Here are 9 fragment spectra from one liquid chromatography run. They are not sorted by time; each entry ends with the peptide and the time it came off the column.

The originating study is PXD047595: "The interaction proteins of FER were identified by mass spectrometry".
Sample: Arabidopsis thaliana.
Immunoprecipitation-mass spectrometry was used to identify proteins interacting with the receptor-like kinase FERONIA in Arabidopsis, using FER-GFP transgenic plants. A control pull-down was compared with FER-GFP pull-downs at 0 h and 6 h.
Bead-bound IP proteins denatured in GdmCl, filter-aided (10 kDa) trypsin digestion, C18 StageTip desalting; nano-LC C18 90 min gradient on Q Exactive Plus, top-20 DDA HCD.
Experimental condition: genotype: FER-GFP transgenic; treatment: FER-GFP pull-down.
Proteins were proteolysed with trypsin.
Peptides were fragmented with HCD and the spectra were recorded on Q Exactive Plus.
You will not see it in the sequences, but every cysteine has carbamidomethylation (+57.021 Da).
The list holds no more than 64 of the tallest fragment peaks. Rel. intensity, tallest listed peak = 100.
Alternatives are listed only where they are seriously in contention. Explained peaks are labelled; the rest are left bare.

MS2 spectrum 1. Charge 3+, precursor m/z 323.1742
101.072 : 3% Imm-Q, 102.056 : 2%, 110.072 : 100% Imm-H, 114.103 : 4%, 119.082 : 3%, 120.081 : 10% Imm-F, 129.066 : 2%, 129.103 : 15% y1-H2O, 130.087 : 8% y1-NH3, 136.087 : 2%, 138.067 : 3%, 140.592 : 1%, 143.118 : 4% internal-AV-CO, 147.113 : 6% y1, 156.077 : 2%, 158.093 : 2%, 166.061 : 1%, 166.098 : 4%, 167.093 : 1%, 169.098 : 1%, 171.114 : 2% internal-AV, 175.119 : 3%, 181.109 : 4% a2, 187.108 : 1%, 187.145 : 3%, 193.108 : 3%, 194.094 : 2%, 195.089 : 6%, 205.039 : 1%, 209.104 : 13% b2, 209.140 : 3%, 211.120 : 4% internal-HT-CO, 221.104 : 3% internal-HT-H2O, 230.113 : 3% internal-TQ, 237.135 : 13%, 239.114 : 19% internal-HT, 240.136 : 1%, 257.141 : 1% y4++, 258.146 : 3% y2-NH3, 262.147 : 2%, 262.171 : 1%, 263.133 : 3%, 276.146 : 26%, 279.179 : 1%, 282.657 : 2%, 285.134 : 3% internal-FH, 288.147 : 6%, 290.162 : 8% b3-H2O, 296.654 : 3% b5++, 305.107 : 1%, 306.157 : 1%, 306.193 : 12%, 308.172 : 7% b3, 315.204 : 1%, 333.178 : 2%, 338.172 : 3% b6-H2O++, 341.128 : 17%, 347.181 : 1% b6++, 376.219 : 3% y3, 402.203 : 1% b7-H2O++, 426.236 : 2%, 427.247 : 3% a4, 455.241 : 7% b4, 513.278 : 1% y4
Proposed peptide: HAVFHTQK, probability 99%
Eluted at 17.4 min

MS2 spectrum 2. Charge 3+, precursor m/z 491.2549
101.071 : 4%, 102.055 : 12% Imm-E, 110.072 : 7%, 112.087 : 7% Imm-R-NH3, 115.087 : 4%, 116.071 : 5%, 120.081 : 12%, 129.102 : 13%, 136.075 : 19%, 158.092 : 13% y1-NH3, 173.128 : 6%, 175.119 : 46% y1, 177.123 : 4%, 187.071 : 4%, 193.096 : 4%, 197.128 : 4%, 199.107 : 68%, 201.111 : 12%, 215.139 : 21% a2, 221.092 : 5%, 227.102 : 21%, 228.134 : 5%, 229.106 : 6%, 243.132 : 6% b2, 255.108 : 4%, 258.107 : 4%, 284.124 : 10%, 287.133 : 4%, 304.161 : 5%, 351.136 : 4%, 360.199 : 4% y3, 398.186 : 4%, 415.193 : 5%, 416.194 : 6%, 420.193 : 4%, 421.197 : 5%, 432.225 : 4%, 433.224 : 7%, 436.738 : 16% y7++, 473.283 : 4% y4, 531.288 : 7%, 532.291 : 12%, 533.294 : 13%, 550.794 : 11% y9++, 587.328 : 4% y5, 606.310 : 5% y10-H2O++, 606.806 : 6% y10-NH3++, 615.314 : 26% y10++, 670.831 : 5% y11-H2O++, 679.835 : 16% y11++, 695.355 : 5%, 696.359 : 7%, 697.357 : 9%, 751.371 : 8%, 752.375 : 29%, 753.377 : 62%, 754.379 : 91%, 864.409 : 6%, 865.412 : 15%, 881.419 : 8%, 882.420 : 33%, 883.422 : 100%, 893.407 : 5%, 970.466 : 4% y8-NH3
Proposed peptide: LEELDRENLANR, probability 99%
Eluted at 52.7 min

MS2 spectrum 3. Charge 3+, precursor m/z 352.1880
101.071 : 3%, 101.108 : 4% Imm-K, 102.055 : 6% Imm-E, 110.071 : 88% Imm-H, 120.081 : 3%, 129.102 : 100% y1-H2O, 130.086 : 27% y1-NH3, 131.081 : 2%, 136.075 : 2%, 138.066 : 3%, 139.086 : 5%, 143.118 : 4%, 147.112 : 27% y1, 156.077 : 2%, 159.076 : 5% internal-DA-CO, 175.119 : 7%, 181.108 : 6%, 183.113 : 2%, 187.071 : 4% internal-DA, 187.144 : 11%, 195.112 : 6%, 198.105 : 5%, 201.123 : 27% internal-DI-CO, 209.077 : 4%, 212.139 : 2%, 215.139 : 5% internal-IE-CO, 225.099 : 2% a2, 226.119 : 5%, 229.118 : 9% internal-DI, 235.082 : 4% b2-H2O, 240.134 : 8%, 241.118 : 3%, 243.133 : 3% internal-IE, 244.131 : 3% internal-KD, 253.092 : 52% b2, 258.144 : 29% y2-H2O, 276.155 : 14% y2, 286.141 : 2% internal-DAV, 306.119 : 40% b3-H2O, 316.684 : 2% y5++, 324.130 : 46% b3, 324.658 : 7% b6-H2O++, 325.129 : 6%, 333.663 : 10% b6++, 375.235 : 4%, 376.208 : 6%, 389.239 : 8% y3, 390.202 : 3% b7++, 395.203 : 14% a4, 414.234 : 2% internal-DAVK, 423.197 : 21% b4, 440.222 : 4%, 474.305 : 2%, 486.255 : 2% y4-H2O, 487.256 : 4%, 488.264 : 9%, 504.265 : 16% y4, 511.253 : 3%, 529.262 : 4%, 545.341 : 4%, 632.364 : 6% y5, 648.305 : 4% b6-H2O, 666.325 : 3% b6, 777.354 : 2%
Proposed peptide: HDAVKDIEK, probability 99%
Eluted at 23.7 min

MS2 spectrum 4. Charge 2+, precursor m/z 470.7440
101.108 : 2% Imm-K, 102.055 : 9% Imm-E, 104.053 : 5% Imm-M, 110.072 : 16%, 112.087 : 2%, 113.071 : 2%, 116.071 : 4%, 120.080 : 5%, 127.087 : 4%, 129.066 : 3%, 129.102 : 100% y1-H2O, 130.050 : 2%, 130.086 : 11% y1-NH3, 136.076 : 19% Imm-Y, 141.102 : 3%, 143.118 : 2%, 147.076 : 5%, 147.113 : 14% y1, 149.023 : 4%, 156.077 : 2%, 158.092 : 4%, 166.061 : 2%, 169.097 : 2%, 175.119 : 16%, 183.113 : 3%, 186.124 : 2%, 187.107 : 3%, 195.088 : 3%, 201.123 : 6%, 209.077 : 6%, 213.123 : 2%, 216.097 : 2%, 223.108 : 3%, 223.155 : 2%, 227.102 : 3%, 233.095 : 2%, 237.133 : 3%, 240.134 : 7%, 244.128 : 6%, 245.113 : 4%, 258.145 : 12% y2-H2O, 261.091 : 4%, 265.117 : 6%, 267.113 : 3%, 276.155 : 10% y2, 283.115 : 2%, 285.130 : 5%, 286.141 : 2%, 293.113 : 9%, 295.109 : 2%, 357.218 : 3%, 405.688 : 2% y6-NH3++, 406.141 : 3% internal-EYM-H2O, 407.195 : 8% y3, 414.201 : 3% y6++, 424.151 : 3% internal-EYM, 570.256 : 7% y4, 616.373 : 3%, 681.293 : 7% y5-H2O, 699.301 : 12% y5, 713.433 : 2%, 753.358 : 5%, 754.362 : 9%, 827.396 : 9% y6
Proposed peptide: IKEYMEK, probability 99%
Eluted at 28.9 min

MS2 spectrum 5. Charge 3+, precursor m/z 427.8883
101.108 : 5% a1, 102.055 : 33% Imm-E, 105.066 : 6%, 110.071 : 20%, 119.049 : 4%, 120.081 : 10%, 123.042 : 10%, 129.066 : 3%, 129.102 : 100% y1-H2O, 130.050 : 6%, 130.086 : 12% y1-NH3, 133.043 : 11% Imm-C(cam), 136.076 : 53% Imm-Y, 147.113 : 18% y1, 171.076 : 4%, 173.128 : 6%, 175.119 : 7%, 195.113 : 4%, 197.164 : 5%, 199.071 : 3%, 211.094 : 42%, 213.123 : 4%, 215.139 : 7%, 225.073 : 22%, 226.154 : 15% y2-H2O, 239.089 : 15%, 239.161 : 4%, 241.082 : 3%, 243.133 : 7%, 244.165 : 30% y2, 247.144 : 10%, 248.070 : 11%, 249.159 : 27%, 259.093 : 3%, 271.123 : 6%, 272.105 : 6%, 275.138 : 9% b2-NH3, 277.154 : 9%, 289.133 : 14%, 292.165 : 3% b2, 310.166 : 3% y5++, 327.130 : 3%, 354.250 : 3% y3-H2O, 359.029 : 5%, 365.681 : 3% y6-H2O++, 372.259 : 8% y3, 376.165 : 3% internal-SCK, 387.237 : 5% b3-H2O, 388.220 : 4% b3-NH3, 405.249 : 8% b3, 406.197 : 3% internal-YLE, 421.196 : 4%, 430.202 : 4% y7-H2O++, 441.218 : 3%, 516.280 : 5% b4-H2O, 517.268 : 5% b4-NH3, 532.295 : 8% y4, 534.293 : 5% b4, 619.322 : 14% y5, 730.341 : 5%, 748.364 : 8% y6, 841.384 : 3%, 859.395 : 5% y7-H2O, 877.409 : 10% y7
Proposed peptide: KYLEESCKPK, probability 99%
Eluted at 26.1 min

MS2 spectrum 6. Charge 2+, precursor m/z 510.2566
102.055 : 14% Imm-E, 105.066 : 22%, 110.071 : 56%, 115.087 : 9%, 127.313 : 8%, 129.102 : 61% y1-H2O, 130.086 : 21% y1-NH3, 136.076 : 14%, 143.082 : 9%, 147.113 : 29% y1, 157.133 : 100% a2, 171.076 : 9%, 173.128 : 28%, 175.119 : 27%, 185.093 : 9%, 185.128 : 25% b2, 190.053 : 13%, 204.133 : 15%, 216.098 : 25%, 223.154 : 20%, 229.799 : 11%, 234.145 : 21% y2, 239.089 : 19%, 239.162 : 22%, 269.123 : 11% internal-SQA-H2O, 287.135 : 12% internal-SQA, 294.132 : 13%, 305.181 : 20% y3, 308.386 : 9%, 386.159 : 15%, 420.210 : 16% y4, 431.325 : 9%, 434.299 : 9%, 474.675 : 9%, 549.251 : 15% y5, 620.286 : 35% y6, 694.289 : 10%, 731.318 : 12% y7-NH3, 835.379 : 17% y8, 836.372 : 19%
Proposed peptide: ALSQAEDASK, probability 90%
Eluted at 25.8 min

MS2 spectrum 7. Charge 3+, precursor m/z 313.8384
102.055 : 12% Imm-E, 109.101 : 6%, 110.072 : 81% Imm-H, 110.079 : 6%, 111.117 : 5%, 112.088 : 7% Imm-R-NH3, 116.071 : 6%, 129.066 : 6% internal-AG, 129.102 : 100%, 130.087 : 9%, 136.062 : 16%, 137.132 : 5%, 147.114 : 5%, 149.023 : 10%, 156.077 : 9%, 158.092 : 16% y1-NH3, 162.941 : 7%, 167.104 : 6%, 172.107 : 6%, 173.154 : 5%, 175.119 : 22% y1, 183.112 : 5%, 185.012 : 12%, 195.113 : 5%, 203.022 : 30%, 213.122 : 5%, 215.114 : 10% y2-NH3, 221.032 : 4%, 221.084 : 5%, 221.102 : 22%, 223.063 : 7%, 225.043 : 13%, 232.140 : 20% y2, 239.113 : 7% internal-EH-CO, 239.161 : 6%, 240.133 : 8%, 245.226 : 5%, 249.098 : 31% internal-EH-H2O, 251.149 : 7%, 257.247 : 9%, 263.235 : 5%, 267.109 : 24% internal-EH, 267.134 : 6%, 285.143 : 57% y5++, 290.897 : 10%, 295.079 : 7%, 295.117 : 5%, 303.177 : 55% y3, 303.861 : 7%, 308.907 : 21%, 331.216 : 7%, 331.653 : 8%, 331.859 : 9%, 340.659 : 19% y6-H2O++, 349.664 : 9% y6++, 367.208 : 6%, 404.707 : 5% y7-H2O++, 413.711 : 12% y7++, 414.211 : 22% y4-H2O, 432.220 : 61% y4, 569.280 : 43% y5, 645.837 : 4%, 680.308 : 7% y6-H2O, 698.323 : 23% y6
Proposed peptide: LKEHEAGR, probability 99%
Eluted at 15.0 min

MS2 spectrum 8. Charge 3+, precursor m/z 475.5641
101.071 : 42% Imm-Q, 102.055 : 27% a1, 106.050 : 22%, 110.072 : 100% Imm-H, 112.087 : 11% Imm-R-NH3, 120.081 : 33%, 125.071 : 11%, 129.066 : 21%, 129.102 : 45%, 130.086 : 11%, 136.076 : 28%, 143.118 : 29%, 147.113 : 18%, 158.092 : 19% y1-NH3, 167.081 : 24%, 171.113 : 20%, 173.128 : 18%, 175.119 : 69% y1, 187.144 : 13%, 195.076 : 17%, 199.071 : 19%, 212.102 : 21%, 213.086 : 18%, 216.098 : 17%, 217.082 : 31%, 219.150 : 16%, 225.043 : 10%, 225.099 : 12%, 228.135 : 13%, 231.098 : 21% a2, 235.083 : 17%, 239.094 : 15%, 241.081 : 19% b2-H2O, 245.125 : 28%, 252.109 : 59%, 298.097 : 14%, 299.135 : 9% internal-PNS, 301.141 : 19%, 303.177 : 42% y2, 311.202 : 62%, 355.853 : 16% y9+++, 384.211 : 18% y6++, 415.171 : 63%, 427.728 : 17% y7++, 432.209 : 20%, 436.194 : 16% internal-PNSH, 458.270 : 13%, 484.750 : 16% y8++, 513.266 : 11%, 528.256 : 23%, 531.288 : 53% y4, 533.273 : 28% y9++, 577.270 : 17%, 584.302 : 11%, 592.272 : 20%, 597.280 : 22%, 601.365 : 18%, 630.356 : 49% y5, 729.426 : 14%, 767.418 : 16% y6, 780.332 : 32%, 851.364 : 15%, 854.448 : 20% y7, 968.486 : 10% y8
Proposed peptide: EETPNSHVVEQR, probability 99%
Eluted at 32.7 min

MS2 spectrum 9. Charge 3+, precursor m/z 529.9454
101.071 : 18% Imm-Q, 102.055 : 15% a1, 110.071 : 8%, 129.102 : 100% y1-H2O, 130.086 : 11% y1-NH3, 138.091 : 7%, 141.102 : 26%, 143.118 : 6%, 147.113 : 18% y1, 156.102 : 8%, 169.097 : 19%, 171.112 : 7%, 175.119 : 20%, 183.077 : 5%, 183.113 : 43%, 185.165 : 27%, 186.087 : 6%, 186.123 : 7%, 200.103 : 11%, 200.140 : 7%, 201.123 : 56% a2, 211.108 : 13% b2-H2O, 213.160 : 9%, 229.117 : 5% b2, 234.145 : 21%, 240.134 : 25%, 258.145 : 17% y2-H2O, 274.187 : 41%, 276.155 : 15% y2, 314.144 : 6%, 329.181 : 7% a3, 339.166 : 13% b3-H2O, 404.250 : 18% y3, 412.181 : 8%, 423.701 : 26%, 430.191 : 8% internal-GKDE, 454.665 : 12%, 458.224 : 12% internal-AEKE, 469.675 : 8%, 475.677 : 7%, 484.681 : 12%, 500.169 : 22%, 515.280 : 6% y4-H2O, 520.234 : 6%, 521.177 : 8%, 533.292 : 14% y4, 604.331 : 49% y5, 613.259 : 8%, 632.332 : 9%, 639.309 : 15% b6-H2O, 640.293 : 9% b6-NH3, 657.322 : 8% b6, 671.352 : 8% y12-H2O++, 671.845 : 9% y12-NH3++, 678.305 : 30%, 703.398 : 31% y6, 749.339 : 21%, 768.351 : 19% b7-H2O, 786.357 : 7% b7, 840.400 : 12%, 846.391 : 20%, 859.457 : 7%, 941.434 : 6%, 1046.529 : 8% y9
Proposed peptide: EVQGKDEVVAEKEK, probability 99%
Looks chimeric with: LVPASANGDSK [z=2] - b2 213.160, y2 234.145, y5 520.234, y7 678.305, y8 749.339, y9 846.391
Eluted at 27.0 min